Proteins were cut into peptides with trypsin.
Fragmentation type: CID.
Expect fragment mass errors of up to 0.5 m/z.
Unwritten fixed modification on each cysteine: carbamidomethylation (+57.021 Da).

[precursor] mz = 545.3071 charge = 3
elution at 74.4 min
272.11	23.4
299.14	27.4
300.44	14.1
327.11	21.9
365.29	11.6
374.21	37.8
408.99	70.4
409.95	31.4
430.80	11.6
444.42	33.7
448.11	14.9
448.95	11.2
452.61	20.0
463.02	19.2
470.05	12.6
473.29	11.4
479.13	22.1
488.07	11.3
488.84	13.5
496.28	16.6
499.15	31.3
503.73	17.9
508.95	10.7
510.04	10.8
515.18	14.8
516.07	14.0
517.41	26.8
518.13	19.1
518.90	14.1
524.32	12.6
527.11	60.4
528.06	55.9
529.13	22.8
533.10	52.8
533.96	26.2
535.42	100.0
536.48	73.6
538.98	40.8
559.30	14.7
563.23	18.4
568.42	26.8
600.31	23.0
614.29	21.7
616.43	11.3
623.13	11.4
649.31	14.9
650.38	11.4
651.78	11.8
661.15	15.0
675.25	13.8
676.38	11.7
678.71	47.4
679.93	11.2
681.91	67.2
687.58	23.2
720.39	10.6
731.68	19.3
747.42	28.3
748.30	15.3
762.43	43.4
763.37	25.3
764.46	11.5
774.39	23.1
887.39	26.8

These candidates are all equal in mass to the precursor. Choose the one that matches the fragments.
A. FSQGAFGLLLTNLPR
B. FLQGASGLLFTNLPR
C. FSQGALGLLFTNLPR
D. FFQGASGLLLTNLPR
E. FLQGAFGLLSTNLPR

B, that is, FLQGASGLLFTNLPR.

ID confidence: 0.99
Explained peaks: 272.11: y(2), 374.21: y(6)++, 430.80: y(7)++, 444.42: b(9)++, 499.15: y(4), 559.30: y(10)++ or b(11)-H2O++, 568.42: b(11)++, 600.31: y(5), 681.91: b(13)++, 687.58: y(13)++, 747.42: y(6), 748.30: y(6) M+1, 774.39: b(8), 887.39: b(9)